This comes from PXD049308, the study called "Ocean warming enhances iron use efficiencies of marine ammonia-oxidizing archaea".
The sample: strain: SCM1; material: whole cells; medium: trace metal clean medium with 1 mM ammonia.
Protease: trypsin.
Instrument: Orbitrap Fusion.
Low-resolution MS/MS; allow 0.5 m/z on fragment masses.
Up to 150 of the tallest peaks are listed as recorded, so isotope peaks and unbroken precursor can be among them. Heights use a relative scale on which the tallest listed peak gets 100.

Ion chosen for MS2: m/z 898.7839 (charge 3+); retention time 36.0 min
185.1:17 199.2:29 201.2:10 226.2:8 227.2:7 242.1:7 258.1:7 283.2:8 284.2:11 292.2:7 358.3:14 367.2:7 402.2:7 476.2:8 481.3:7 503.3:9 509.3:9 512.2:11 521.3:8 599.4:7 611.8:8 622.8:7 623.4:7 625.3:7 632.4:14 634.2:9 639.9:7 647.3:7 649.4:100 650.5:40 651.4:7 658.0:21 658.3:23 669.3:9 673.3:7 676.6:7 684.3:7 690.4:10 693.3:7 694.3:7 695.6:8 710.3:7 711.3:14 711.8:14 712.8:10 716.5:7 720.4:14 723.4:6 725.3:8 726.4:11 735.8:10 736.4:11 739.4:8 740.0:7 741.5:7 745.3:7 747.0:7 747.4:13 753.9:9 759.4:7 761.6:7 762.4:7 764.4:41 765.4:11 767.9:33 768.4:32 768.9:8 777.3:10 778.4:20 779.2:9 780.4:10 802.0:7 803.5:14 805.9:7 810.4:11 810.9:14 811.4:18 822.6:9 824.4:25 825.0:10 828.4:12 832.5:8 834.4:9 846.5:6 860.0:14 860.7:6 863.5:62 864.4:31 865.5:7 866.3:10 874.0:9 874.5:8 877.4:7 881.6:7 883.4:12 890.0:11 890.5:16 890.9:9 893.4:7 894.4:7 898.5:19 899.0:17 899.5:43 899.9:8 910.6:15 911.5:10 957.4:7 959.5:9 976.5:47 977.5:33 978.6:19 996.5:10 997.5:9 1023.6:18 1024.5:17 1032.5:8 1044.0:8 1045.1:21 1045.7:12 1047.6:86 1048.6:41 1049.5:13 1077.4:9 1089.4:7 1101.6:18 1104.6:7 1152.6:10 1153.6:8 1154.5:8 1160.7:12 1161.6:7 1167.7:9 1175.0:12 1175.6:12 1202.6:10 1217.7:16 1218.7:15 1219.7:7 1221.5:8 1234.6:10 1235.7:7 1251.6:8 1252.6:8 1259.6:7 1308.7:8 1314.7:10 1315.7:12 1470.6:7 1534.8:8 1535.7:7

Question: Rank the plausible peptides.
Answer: LIGM(+15.99)DQHVLSGM(+15.99)YGIAIVDPANGYK (confidence 95%)

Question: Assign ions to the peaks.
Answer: 199.2 a2, 284.2 b3, 292.2 y2-H2O, 367.2 y3, 481.3 y4, 632.4 y6-NH3, 649.4 y6, 650.5 y6 iso1, 658.0 b12 2+, 739.4 b13 2+, 747.4 y7-NH3, 764.4 y7, 765.4 y7 iso1, 767.9 b14 2+, 811.4 b7, 824.4 b15 2+, 846.5 y8-NH3, 860.0 b16 2+, 863.5 y8, 864.4 y8 iso1, 910.6 b8, 911.5 b8 iso1, 959.5 y9-NH3, 976.5 y9, 977.5 y9 iso1, 1023.6 b9 or b19 2+, 1047.6 y10, 1048.6 y10 iso1, 1160.7 y11, 1161.6 y11 iso1, 1167.7 b11, 1217.7 y12, 1218.7 y12 iso1, 1234.6 y23 2+, 1314.7 b12, 1534.8 b14, 1535.7 b14 iso1

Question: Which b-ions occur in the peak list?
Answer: b3, b7, b8, b11, b12, b13, b14, b15 and b16.

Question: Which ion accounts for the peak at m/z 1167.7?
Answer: The ion b11 gives the peak at m/z 1167.7; it corresponds to the first 11 residues (LIGMDQHVLSG), charge 1+.